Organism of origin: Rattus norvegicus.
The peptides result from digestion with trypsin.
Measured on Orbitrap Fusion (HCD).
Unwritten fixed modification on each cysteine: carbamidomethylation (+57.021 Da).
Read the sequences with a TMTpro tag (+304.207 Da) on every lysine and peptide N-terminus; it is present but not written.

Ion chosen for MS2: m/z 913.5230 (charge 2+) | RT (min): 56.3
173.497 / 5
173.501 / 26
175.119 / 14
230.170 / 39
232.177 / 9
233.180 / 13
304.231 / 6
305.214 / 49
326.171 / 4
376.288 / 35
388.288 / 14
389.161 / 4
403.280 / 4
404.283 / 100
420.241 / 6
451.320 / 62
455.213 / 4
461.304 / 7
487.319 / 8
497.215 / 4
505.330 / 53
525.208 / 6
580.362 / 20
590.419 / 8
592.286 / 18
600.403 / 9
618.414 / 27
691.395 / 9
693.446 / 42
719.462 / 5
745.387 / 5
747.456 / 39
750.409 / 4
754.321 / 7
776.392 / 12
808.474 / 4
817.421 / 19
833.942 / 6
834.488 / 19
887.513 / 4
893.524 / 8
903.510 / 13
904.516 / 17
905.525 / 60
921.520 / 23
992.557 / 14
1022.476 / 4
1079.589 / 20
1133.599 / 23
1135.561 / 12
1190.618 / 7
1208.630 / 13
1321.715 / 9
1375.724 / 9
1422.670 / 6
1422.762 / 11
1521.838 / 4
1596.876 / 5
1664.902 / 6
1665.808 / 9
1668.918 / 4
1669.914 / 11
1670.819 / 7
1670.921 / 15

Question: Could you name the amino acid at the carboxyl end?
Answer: Lysine (K)

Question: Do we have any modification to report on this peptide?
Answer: No, none to report.

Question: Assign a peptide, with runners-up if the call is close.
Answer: VTIESSPDLEK
Confidence in the match: confident

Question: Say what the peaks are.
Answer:
ion	m/z
y1	451.32
y2	580.36
y3	693.45
y4	808.47
y5	905.53
y6	992.56
y7	1079.59
y8	1208.63
y9	1321.72
y10	1422.76
b1	404.28
b2	505.33
b3	618.41
b4	747.46
b5	834.49
b6	921.52
b8	1133.60
b10	1375.72
y5-H2O	887.51
y8-H2O	1190.62
b2-H2O	487.32
b3-H2O	600.40
b6-H2O	903.51
a1	376.29
a3	590.42
a4	719.46
a6	893.52
precursor-H2O²⁺	904.52
int PDL	326.17
int PDLE	455.21
whole tag	305.21

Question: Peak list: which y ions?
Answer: y1, y2, y3, y4, y5, y6, y7, y8, y9 and y10.

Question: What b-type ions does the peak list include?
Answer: b1, b2, b3, b4, b5, b6, b8 and b10.

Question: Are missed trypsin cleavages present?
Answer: Missed sites: 0.